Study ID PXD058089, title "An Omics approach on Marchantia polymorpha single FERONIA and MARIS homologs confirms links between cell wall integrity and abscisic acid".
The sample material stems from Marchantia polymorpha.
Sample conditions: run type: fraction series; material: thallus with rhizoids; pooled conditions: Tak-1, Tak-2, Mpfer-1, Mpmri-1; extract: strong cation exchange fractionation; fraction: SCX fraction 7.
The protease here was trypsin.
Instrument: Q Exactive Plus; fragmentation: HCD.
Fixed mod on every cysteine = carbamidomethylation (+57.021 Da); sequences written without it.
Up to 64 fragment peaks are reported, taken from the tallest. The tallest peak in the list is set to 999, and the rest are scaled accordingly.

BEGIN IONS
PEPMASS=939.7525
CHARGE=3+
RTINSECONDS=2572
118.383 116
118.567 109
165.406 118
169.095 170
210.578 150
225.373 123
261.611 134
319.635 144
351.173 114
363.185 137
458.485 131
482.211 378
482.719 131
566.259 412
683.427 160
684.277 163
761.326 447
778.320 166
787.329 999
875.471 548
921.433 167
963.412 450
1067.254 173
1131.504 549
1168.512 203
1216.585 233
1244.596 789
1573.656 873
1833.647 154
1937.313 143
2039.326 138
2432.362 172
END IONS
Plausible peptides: {"RMESETQTPAIPSTSESSHPDADSEK": 0.60, "other": 0.40}
Neutral mass: 2816.236 Da
Annotation: 787.33 is y15^2; 1573.66 is y15; 1244.60 is b11; 1131.50 is b10; 963.41 is b8; 761.33 is y7; 566.26 is b10^2; 482.21 is b8^2; 1216.59 is a11; 169.10 is internal PA; 778.32 is y15-H2O^2; 363.19 is y3